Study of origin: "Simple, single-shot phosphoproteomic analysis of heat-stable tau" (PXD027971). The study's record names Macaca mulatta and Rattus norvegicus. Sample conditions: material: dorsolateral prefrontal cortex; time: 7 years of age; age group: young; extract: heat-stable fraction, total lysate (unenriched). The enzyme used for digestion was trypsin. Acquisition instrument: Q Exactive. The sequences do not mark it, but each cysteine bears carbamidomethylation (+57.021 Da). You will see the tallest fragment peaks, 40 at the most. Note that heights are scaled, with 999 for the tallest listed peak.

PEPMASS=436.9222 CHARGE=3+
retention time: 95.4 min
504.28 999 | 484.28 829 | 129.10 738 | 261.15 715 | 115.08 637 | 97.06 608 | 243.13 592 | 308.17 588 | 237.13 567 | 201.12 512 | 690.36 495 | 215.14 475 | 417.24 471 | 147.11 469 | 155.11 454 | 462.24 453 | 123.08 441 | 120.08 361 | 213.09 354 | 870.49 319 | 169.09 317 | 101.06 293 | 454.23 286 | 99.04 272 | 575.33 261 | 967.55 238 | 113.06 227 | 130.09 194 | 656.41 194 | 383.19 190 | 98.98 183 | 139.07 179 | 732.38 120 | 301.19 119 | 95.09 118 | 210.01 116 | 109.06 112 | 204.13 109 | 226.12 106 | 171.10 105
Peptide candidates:
- IEVPDVNIKGPK - 99%
Modifications: none; Calculated mass: 1307.7449 Da; Share of listed intensity explained: 28%; Observed mass: 1307.745 Da; Order not shown by the fragments: I1-E2, D5-V6, N7-K9, G10-P11
Peak labels: [(484.28, "y9^2+"), (129.10, "y1-H2O"), (243.13, "b2"), (215.14, "a2"), (147.11, "y1"), (870.49, "y8"), (967.55, "y9"), (130.09, "y1-NH3"), (656.41, "y6"), (301.19, "y3")]
Probable second peptide in the scan: VHAPGLDLSGVGGK, charge 3, m/z 436.24; its peaks: y2 204.13, b2 237.13, y3 261.15, b3 308.17, y5 417.24, b5 462.24, y6 504.28, b6 575.33, b7 690.36, y8 732.38